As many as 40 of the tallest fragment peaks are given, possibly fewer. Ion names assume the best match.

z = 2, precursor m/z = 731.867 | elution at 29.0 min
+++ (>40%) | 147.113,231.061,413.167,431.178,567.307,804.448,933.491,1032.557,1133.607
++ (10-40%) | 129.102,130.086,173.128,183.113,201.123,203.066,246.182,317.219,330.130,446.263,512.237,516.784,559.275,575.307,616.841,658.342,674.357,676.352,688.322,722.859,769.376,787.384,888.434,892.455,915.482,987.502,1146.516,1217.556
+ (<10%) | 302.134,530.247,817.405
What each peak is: 147.11 = y_1+ +K; 246.18 = y_2+ +V; 317.22 = y_3+ +A; 446.26 = y_4+ +E; 575.31 = y_5+ +E; 676.35 = y_6+ +T; 804.45 = y_7+ +K; 933.49 = y_8+ +E; 1032.56 = y_9+ +V; 516.78 = y_9++; 1133.61 = y_10+ +T; 567.31 = y_10++; 616.84 = y_11++ +V; 674.36 = y_12++ +D; 231.06 = b_2+ +DD; 330.13 = b_3+ +V; 431.18 = b_4+ +T; 530.25 = b_5+ +V; 787.38 = b_7+ +EK; 888.43 = b_8+ +T; 1146.52 = b_10+ +EE; 1217.56 = b_11+ +A; 129.10 = y_1-H2O+; 130.09 = y_1-NH3+; 658.34 = y_6-H2O+; 915.48 = y_8-H2O+; 413.17 = b_4-H2O+; 512.24 = b_5-H2O+; 769.38 = b_7-H2O+; 203.07 = a_2+; 302.13 = a_3+; 722.86 = prec-H2O++; 173.13 = VT-CO internal; 183.11 = VT-H2O internal; 201.12 = VT internal
Best match: DDVTVEKTEEAVK (confidence 99%)
Explained intensity: 93%
Bond coverage: 12 of 12
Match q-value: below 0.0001
Protein's organism: Toxoplasma gondii
Residues whose order the peaks leave open: none

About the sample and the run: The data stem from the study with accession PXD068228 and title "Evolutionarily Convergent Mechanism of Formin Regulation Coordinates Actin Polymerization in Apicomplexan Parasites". Sampled organism(s): Toxoplasma gondii ME49. Sample conditions: strain: ME49; extract: in-gel tryptic digest. The digesting enzyme was trypsin. Note that the instrument was Orbitrap Eclipse.